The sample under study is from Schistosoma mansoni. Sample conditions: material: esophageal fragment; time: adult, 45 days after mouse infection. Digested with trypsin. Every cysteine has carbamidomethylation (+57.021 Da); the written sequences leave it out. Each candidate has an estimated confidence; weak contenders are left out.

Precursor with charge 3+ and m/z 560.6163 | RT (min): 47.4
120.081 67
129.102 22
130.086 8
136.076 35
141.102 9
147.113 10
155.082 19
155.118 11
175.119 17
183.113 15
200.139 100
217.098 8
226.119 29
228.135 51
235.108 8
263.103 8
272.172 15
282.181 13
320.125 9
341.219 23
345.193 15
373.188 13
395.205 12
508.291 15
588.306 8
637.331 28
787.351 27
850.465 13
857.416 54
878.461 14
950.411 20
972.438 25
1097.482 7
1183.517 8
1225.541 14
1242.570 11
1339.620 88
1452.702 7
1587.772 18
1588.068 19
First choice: NLIPGAFYSECRPR
Probability: 90%
Modifications: only the fixed ones
Theoretical neutral mass: 1678.8250 Da
Error: +1.3 ppm
Backbone bonds with an ion: 6 of 13
Neutral mass: 1678.827 Da
Residues whose order the peaks leave open: N1-L2, G5-E10, C11-R12
Peak labels:
120.081 67 imm F
129.102 22 none
130.086 8 none
136.076 35 imm Y
141.102 9 none
147.113 10 none
155.082 19 int(PG)
155.118 11 none
175.119 17 y1
183.113 15 none
200.139 100 a2
217.098 8 none
226.119 29 int(PGA)
228.135 51 b2
235.108 8 none
263.103 8 none
272.172 15 y2
282.181 13 none
320.125 9 none
341.219 23 b3
345.193 15 none
373.188 13 int(PGAF)
395.205 12 none
508.291 15 none
588.306 8 y4
637.331 28 none
787.351 27 y6-NH3
850.465 13 none
857.416 54 none
878.461 14 none
950.411 20 y7-NH3
972.438 25 none
1097.482 7 y8-NH3
1183.517 8 none
1225.541 14 y10-NH3
1242.570 11 y10
1339.620 88 y11
1452.702 7 y12
1587.772 18 none
1588.068 19 none
Likely interfering peptide: FDGYELYGR (2+), giving b2 263.103; b3 320.125; y3 395.205; y4 508.291; y5 637.331; y7 857.416; y8 972.438